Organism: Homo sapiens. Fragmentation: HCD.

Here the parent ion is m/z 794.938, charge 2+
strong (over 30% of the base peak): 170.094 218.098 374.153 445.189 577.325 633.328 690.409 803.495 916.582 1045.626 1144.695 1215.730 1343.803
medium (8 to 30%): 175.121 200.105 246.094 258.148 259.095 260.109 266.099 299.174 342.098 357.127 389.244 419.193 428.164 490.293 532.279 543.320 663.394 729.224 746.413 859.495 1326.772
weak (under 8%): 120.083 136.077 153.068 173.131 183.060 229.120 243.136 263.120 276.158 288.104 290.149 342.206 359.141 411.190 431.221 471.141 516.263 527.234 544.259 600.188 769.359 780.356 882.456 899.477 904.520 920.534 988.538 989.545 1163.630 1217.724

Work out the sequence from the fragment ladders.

The neutral mass of the precursor (m/z 794.938, 2+) is 1587.861 Da.

From the C-terminus, the y series, with water plus one proton (19.018) as its origin:
y2 276.158: +257.140 = a gap (could be E + K, or R + T, in either order)
y3 389.244: +113.086 = L/I
y4 490.293: +101.049 = T
y5 577.325: +87.032 = S
y6 690.409: +113.084 = L/I
y7 803.495: +113.086 = L/I
y8 916.582: +113.087 = L/I
y9 1045.626: +129.044 = E
y10 1144.695: +99.069 = V
y11 1215.730: +71.035 = A
y12 1343.803: +128.073 = Q
Final y -> MH+: 245.07 = a gap (could be M + N, in either order)

Series: b; read from: N-terminus; start: a proton (1.007):
b2 246.094: +245.087 = a gap (could be M + N, in either order)
b3 374.153: +128.059 = Q
b4 445.189: +71.036 = A
b5 544.259: +99.070 = V
b 899.477: +355.218 = unidentified residues

What the steps support is <245.087>QAVELLLSTL<257.140>; they leave the rest open. Any L could be I.

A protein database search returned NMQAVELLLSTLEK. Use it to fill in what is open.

NM accounts for the 245.087 gap (calc. 245.083).
EK accounts for the 257.140 gap (calc. 257.138).
Whole peptide: calculated 1587.854 Da, measured 1587.861.

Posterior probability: 99%
Peak identities:
1045.63 → y9
1215.73 → y11
1144.70 → y10
374.15 → b3
690.41 → y6
577.33 → y5
445.19 → b4
218.10 → a2
916.58 → y8
803.50 → y7
1343.80 → y12
246.09 → b2
490.29 → y4
663.39 → y12-H2O(2+)
357.13 → b3-NH3
200.11 → int QA
389.24 → y3
428.16 → b4-NH3
299.17 → int QAV
1326.77 → y12-NH3
260.11 → int MQ
258.15 → y2-H2O
276.16 → y2
243.14 → int EL
527.23 → b5-NH3
544.26 → b5
229.12 → int VE
882.46 → b8-NH3
899.48 → b8
769.36 → b7-NH3
342.21 → int VEL
431.22 → int STLE
516.26 → a5